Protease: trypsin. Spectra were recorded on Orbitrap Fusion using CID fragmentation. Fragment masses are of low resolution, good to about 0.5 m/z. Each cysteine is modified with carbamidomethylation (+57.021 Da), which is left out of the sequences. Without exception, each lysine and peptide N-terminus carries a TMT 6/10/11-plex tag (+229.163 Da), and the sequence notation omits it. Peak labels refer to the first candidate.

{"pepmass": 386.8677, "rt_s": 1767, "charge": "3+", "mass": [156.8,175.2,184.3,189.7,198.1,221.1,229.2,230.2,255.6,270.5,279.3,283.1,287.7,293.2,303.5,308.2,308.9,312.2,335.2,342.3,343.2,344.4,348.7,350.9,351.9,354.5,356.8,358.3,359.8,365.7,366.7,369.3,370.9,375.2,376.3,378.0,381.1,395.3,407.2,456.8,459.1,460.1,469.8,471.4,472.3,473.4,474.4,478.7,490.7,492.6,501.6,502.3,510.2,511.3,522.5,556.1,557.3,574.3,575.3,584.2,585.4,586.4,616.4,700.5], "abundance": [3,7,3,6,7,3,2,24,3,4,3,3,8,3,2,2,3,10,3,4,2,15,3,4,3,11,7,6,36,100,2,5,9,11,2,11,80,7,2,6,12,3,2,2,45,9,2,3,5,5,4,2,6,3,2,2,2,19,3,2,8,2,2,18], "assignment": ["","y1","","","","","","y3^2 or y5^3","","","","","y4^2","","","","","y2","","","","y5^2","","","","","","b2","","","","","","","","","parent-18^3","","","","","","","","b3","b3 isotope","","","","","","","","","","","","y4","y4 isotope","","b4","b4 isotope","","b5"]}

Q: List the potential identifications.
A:
1. GANLDM[Oxidation]HR: secure

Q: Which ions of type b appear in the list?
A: b2, b3, b4 and b5.

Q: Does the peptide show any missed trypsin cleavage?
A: The peptide contains none.

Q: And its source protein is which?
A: Hydrogenase maturase (PAPYR_1252, A0ABQ8UWZ2), residues 132 to 139 (not unique: other genes encoding it, 1).

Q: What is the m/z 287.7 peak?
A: What appears at m/z 287.7 is y4^2, namely the last 4 residues (DMHR), charge 2+.